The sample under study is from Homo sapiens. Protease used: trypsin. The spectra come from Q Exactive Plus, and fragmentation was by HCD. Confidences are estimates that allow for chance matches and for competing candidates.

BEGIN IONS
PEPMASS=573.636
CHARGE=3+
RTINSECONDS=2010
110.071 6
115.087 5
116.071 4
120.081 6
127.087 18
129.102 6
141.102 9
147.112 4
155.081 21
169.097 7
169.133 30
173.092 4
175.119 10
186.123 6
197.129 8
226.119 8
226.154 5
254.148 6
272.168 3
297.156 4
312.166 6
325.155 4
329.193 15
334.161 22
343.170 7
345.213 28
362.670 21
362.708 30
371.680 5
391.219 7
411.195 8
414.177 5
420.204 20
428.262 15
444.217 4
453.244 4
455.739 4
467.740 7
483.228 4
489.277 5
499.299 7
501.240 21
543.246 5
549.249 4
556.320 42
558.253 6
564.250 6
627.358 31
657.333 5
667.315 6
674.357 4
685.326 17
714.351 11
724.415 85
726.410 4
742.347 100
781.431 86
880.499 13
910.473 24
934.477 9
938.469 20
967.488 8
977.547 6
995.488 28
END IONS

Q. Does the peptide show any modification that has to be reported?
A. None to report.

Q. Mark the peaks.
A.
175.12,y1
329.19,y3
428.26,y4
499.30,y5
556.32,y6
627.36,y7
724.42,y8
362.71,y8^2
781.43,y9
391.22,y9^2
880.50,y10
977.55,y11
489.28,y11^2
343.17,b3
444.22,b4
501.24,b5
685.33,b7
742.35,b8
371.68,b8^2
420.20,b9^2
938.47,b10
995.49,b11
312.17,y3-NH3
483.23,b5-H2O
667.32,b7-H2O
334.16,b7-H2O^2
362.67,b8-H2O^2
411.20,b9-H2O^2
657.33,a7
714.35,a8
910.47,a10
967.49,a11
127.09,internal GP-CO
141.10,internal PA-CO
155.08,internal GP
169.10,internal PA
169.13,internal PV-CO
197.13,internal PV
226.12,internal GPA
254.15,internal GPV
297.16,internal PAGA
453.24,internal PAGAVG

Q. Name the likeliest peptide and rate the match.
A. RGETGPSGPVGPAGAVGPR
Confidence: high, 99%

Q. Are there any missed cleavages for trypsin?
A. The chain stayed uncut after R1, which makes 1.

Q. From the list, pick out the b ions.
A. b3, b4, b5, b7, b8, b9, b10 and b11.